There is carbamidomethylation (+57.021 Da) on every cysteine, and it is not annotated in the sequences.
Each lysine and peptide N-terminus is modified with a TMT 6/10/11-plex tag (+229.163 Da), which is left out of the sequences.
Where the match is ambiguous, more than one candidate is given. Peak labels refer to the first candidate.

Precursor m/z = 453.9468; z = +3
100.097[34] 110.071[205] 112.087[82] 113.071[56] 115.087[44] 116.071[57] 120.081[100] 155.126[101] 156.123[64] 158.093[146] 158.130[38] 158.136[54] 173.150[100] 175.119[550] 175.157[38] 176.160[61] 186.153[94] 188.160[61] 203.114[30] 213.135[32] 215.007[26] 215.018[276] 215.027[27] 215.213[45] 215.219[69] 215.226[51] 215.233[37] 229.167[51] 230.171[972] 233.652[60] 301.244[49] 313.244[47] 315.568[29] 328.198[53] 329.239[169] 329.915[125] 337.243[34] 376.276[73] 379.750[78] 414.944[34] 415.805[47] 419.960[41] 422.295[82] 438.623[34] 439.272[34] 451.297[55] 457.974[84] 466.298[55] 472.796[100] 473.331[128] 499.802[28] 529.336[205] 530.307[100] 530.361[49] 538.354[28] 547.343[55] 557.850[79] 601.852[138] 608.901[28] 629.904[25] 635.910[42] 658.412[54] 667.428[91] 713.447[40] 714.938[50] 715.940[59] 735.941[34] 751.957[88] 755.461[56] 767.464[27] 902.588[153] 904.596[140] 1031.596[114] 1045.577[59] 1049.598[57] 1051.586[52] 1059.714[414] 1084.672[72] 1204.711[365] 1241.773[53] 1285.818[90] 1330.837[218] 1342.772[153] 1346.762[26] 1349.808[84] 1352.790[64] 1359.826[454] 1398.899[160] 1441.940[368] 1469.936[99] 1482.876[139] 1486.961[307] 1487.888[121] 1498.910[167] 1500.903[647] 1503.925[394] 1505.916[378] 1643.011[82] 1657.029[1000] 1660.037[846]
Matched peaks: y1 = 175.119; y6 = 1031.596; b1 = 329.239; b2 = 466.298; b2 2+ = 233.652; b5 = 1084.672; y1-NH3 = 158.093; a1 = 301.244; prec = 1359.826; H immonium = 110.071; R-NH3 immonium = 112.087; F immonium = 120.081; tag ion = 230.171
Possible sequences:
1. VHFKNTR - 75%
Neutral mass: 1358.819 Da

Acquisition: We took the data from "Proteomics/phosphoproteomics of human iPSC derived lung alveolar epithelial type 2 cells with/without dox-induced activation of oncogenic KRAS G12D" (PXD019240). The analysed material came from Homo sapiens. Recorded for this sample: strain: iPSC line with NKX2-1 GFP and SFTPC tdTomato reporters; material: iPSC-derived alveolar epithelial type 2 cells; genotype: doxycycline-inducible KRAS G12D in AAVS1; extract: whole proteome; tmt mix: doxycycline vs vehicle. Digestion: trypsin. The mass spectrometer was Q Exactive HF-X. The peak lists were processed by MaxQuant, which moves fragments of known charge to their 1+ m/z.